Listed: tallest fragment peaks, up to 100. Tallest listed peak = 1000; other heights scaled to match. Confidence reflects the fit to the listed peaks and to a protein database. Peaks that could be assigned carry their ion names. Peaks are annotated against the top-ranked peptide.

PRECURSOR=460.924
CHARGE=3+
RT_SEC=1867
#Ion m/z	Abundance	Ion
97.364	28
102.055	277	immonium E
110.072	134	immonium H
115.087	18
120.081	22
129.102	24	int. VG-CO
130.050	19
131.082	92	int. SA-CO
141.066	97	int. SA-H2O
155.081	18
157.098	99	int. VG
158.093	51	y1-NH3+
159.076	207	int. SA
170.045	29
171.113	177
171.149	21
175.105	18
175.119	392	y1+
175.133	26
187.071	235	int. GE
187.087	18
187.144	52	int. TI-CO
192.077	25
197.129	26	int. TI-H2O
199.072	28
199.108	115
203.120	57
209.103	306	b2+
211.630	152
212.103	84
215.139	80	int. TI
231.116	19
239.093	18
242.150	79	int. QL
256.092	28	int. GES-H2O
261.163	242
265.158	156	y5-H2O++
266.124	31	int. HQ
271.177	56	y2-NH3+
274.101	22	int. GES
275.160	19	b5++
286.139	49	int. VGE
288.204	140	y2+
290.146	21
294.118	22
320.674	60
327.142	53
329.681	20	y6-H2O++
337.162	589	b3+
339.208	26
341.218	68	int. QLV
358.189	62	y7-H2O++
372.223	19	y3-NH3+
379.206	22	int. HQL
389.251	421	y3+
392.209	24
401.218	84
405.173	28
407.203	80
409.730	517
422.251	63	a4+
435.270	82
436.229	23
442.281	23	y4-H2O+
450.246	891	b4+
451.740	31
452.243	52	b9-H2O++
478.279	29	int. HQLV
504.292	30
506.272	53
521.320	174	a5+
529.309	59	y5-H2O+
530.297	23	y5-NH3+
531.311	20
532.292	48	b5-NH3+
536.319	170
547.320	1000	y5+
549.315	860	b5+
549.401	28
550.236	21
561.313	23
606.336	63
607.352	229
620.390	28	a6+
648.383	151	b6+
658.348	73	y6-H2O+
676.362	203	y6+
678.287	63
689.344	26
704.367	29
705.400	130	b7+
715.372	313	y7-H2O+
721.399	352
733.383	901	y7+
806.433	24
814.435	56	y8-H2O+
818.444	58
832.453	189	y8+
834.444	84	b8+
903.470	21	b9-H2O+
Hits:
1. AHQLVVGESATIR (0.99)
Modifications: none
Chemical formula: C59H101N19O19
Monoisotopic mass: 1379.7521 Da
Explained intensity: 73%
From protein: Polymer-forming cytoskeletal protein (Pden_4474, A1BAJ4)
Position in protein: 74-86
Stretches of unproven order: A1-H2, S9-A10

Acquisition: Sample organism: Paracoccus denitrificans SD1. The peptides come from proteins digested with trypsin. Instrument: Orbitrap Exploris 480; fragmentation: HCD.